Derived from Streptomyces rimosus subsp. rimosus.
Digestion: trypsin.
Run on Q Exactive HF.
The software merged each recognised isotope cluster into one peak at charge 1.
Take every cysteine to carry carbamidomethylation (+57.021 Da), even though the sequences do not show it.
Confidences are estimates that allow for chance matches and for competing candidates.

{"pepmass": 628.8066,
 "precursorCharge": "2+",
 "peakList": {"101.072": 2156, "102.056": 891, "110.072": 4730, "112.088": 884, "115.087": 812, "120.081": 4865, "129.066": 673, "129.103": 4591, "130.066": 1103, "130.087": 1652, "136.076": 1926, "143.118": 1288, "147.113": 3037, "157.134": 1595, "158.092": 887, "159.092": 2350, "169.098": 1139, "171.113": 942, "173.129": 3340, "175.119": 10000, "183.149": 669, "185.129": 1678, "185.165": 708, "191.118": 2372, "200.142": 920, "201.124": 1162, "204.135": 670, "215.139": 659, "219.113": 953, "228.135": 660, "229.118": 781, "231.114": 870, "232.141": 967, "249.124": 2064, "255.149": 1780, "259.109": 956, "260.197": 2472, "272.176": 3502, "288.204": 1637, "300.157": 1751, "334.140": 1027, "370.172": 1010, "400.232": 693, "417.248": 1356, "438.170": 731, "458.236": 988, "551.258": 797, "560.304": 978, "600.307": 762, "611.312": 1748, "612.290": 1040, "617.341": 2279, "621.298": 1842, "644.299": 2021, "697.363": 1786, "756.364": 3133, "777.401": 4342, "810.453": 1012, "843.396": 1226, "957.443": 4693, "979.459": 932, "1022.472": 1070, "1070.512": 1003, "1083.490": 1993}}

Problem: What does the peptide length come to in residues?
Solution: The peptide is 11 residues long.

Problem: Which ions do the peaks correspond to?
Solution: imm E at 102.056, imm R-NH3 at 112.088, y1-NH3 at 158.092, imm W at 159.092, y1 at 175.119, y2 at 232.141, a2 at 272.176, y7-NH3 2+ at 370.172, y4 at 458.236, y7 at 756.364, y8 at 843.396, y9 at 957.443

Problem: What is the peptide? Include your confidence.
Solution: WLNSPSNPEGR
Conf.: 99%

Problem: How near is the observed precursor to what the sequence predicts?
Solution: By calculation the m/z is 628.8046, which means an error of +3.3 ppm.

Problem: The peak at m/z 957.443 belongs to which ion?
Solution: The identity of the m/z 957.443 peak is y9: the last 9 residues (NSPSNPEGR), charge 1+.